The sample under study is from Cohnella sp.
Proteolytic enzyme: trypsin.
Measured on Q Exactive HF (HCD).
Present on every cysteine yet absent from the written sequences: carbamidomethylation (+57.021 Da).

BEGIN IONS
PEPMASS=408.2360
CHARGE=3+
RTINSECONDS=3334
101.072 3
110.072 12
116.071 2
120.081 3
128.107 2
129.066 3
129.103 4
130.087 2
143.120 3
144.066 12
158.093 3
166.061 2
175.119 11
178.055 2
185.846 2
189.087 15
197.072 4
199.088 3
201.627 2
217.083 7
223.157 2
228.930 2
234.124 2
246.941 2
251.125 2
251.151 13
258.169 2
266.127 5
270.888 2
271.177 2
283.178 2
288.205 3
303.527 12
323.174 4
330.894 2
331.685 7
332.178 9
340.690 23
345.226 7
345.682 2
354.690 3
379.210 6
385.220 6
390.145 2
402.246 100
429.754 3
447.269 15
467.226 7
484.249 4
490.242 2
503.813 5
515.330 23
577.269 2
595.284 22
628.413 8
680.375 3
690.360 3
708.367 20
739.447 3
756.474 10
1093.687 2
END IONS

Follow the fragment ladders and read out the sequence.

The uncharged mass of the precursor at m/z 408.2360 (3+) is 1221.686 Da.

We read the y series from the C-terminus, starting from water plus a proton (19.018):
y1 175.119: +156.101 = R
y2 288.205: +113.086 = L/I
y3 345.226: +57.021 = G
y4 402.246: +57.020 = G
y5 515.330: +113.084 = L/I
y6 628.413: +113.083 = L/I
y7 756.474: +128.061 = Q
Intact peptide (MH+) less the final y ion: 466.22 = a gap, left open

Starting from a proton (1.007), the b series reads from the N-terminus:
b2 217.083: +216.076 = tentatively D + T, or E + S, order unknown
b4 467.226: +250.143 = tentatively H + L/I, order unknown
b5 595.284: +128.058 = Q
b6 708.367: +113.083 = L/I

So far the sequence reads (216.076 Da)(250.143 Da)QLLGGLR, with masses in place of the unread parts. Leu and Ile weigh the same, so both are written L.

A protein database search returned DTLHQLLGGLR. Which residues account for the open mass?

216.076 Da is DT, whose residues add up to 216.075.
250.143 Da is LH, whose residues add up to 250.143.
The peptide's calculated mass is 1221.683 Da.

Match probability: 99%
Peak identities:
101.072,imm. Q
110.072,imm. H
158.093,y1-NH3
175.119,y1
189.087,a2
201.627,y4 2+
217.083,b2
223.157,int. LH-CO
251.151,int. LH
258.169,y5 2+
266.127,int. HQ
271.177,y2-NH3
288.205,y2
345.226,y3
345.682,b6-H2O 2+
354.690,b6 2+
379.210,int. LHQ
385.220,y4-NH3
402.246,y4
447.269,y8 2+
467.226,b4
503.813,y9 2+
515.330,y5
577.269,b5-H2O
595.284,b5
628.413,y6
680.375,a6
690.360,b6-H2O
708.367,b6
739.447,y7-NH3
756.474,y7